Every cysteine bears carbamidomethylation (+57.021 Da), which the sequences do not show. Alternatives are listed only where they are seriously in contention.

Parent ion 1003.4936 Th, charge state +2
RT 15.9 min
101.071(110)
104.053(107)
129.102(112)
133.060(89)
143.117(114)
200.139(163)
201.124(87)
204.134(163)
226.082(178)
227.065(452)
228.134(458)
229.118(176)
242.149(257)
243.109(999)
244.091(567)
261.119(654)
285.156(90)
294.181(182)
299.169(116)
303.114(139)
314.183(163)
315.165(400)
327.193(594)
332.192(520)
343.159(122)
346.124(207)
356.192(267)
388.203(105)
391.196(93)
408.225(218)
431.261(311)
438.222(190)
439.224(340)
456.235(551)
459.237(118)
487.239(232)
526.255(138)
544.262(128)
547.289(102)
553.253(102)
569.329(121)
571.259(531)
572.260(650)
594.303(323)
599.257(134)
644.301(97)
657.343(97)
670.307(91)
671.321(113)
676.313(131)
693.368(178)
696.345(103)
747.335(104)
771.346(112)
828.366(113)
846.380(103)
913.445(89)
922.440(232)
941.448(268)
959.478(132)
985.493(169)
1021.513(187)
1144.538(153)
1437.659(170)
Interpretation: LDLNLCQQVNDVWNFK, probability 99%
Modifications: only the fixed ones | Theoretical neutral mass: 2004.9727 Da | Explained intensity: 17% | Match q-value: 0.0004 | Precursor neutral mass: 2004.973 Da | Order not shown by the fragments: L1-D2, L3-L5, C6-Q8, N10-D11, F15-K16
Peak identities: 101.071 immonium Q, 129.102 y1-H2O, 201.124 a2, 229.118 b2, 294.181 y2, 391.196 y3-NH3, 408.225 y3, 439.224 b4-NH3, 569.329 b5, 594.303 y4, 693.368 y5, 922.440 y7, 1021.513 y8, 1437.659 y11

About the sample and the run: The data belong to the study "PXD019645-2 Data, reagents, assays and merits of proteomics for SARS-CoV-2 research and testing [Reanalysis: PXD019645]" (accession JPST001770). Proteins were subjected to digestion with trypsin. The instrument was Orbitrap Fusion Lumos.